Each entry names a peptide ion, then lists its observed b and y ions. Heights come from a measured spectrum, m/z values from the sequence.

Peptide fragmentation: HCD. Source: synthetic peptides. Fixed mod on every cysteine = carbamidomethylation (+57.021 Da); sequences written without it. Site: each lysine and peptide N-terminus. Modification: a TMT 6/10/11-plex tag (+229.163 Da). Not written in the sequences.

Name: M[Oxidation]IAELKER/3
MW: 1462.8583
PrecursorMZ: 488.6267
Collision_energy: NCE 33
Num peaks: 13
175.119 769 y(1)
304.162 30 y(2)
377.206 80 b(1)
387.755 999 y(4)++
487.795 140 y(6)++
490.290 110 b(2)
544.337 310 y(7)++
561.327 70 b(3)
580.859 210 b(6)++
645.381 370 b(7)++
661.419 40 y(3)
690.369 150 b(4)
903.546 30 y(5)

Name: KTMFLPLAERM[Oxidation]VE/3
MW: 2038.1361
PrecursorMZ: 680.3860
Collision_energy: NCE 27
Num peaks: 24
148.060 40 y(1)
247.129 20 y(2)
294.218 50 b(1)++
344.742 60 b(2)++
410.262 180 b(3)++
480.745 170 y(8)++
483.796 300 b(4)++
537.287 10 y(9)++
540.338 999 b(5)++
550.265 40 y(4)
588.864 50 b(6)++
645.406 150 b(7)++
679.308 20 y(5)
680.925 639 b(8)++
745.446 80 b(9)++
750.345 60 y(6)
823.497 10 b(10)++
863.429 20 y(7)
960.482 220 y(8)
966.585 20 b(4)
1073.566 30 y(9)
1079.669 50 b(5)
1220.634 20 y(10)
1351.675 10 y(11)

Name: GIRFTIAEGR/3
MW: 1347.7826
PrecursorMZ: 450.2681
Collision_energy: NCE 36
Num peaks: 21
175.119 300 y(1)
216.614 10 y(4)++
232.140 999 y(2)
273.156 20 y(5)++
278.692 380 b(3)++
287.192 100 b(1)
352.226 20 b(4)++
361.183 160 y(3)
400.276 220 b(2)
402.750 120 b(5)++
432.220 649 y(4)
459.292 150 b(6)++
475.264 20 y(8)++
494.811 250 b(7)++
531.806 20 y(9)++
559.332 340 b(8)++
587.843 180 b(9)++
646.352 230 y(6)
793.420 180 y(7)
917.577 20 b(6)
988.614 20 b(7)

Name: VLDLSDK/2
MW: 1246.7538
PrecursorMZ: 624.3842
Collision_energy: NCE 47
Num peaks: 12
329.239 899 b(1)
376.276 839 y(1)
442.323 230 b(2)
491.303 120 y(2)
557.350 999 b(3)
578.335 210 y(3)
670.434 60 b(4)
691.419 220 y(4)
757.466 30 b(5)
806.446 60 y(5)
872.493 60 b(6)
919.530 80 y(6)

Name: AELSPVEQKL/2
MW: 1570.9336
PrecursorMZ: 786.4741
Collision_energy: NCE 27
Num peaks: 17
301.207 350 b(1)
430.250 779 b(2)
471.795 40 y(6)++
489.360 210 y(2)
543.334 589 b(3)
617.418 390 y(3)
630.366 999 b(4)
720.927 849 b(9)++
746.461 150 y(4)
826.487 110 b(6)
845.529 40 y(5)
942.582 559 y(6)
955.530 180 b(7)
1029.614 350 y(7)
1083.588 60 b(8)
1142.698 200 y(8)
1271.741 90 y(9)

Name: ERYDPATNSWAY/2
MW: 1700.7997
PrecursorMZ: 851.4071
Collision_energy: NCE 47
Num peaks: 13
182.081 221 y(1)
253.118 26 y(2)
359.213 195 b(1)
481.251 91 b(6)++
515.314 208 b(2)
531.775 52 b(7)++
588.796 65 b(8)++
678.377 130 b(3)
793.404 999 b(4)
890.457 26 b(5)
961.494 52 b(6)
1062.542 26 b(7)
1176.585 26 b(8)

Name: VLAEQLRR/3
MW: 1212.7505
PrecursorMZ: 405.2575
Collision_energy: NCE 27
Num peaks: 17
166.114 20 y(2)++
175.119 529 y(1)
222.656 60 y(3)++
286.685 999 y(4)++
329.239 300 b(1)
331.220 60 y(2)
351.206 30 y(5)++
386.725 50 y(6)++
442.323 599 b(2)
443.267 200 y(7)++
444.304 70 y(3)
513.360 629 b(3)
520.327 609 b(7)++
572.363 40 y(4)
642.402 509 b(4)
770.461 60 b(5)
883.545 20 b(6)

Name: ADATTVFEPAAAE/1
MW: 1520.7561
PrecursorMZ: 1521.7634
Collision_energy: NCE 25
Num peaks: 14
301.207 20 b(1)
416.234 110 b(2)
458.225 80 y(5)
487.271 40 b(3)
587.267 10 y(6)
588.319 70 b(4)
689.367 130 b(5)
788.435 390 b(6)
935.504 280 b(7)
1064.546 999 b(8)
1161.599 30 b(9)
1232.636 80 b(10)
1303.673 110 b(11)
1374.710 100 b(12)

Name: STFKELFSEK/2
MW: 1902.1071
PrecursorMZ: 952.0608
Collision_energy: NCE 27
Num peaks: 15
376.276 999 y(1)
418.250 160 b(2)
505.318 260 y(2)
592.350 440 y(3)
656.389 120 b(7)++
739.419 380 y(4)
743.440 180 y(8)++
764.427 240 b(9)++
793.963 290 y(9)++
852.503 360 y(5)
922.576 330 b(4)
981.545 320 y(6)
1051.619 290 b(5)
1311.771 190 b(7)
1527.846 270 b(9)